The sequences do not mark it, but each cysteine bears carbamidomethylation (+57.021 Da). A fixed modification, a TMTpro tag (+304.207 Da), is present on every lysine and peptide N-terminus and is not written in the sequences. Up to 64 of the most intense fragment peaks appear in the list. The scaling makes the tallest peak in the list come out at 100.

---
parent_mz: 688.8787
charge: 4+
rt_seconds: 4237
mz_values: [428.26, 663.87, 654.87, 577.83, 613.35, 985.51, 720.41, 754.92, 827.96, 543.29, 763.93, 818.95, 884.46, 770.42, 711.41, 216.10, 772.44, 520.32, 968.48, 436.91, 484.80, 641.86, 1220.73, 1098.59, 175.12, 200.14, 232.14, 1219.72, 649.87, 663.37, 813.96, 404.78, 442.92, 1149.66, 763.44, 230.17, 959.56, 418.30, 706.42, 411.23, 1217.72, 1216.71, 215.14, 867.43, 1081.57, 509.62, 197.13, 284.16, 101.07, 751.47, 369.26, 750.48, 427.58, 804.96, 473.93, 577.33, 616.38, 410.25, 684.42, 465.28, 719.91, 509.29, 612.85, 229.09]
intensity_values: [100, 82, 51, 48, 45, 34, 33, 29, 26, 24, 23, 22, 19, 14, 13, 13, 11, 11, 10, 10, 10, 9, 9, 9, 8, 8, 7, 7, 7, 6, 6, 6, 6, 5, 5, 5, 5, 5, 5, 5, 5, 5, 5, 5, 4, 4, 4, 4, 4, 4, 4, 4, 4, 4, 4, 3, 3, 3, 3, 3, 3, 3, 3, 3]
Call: KACADATLSQITNNIDPVGR
Chance of being right: 99%
Theoretical neutral mass: 2751.4835 Da
Precursor error: +0.8 ppm
Explained intensity: 80%
From protein: Guanine nucleotide-binding protein G(I)/G(S)/G(T) subunit beta-1 (Gnb1, P62874)
Protein positions: 23-42
Observed mass: 2751.486 Da
Marked peaks:
| m/z | ion |
|---|---|
| 428.26 | y4 |
| 663.87 | b7++ |
| 654.87 | b7-H2O++ |
| 577.83 | b5++ |
| 613.35 | b6++ |
| 985.51 | y9 |
| 720.41 | b8++ |
| 754.92 | b9-H2O++ |
| 827.96 | b10++ |
| 543.29 | y5 |
| 763.93 | b9++ |
| 818.95 | b10-H2O++ |
| 884.46 | y8 |
| 770.42 | y7 |
| 711.41 | b8-H2O++ |
| 216.10 | SQ internal |
| 520.32 | b4++ |
| 968.48 | y9-NH3 |
| 484.80 | b3++ |
| 1098.59 | y10 |
| 175.12 | y1 |
| 232.14 | y2 |
| 404.78 | b2++ |
| 411.23 | y4-NH3 |
| 215.14 | TL internal |
| 867.43 | y8-NH3 |
| 1081.57 | y10-NH3 |
| 197.13 | PV internal |
| 101.07 | Imm-Q |
| 369.26 | b1++ |
| 410.25 | y4-H2O |
| 229.09 | NN internal |

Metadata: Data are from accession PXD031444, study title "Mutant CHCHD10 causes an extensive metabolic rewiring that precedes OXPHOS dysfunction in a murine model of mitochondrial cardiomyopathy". The analysed material came from Mus musculus. Recorded for this sample: material: heart. Enzyme: trypsin. MS2 spectra: HCD, acquired on Orbitrap Fusion Lumos.